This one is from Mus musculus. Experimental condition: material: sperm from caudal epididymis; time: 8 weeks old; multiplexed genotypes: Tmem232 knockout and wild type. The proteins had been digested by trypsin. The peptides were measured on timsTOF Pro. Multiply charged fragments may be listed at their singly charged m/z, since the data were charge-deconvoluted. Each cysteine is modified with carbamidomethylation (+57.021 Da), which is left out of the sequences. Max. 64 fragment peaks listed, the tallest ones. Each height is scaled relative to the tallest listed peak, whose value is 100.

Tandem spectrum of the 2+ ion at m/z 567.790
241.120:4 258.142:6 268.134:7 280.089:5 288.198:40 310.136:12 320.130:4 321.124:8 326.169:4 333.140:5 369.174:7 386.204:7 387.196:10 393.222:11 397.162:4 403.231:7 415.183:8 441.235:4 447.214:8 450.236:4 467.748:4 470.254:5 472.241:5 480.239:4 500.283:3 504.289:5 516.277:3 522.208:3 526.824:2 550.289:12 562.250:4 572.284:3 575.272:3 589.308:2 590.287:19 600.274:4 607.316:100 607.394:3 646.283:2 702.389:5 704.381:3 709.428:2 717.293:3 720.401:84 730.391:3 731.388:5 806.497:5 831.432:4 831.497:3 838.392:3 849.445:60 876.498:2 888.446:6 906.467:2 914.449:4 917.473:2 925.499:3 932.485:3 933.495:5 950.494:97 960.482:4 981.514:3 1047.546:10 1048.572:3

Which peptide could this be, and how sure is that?
1. SPTELGFDLR - 0.99

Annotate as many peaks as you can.
607.316 is y5 | 950.494 is y8 | 720.401 is y6 | 849.445 is y7 | 288.198 is y2 | 590.287 is y5-NH3 | 550.289 is y4 | 1047.546 is y9 | 415.183 is b4 | 403.231 is y3 | 268.134 is b3-H2O | 386.204 is y3-NH3 | 258.142 is a3 | 702.389 is y6-H2O | 960.482 is b9 | 441.235 is PTEL internal | 831.432 is y7-H2O | 932.485 is y8-H2O | 589.308 is y5-H2O

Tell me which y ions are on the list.
y2, y3, y4, y5, y6, y7, y8 and y9.

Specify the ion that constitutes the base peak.
The peak at m/z 607.316 comes from y5, that is, the last 5 residues (GFDLR), charge 1+.

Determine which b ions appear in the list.
b4 and b9.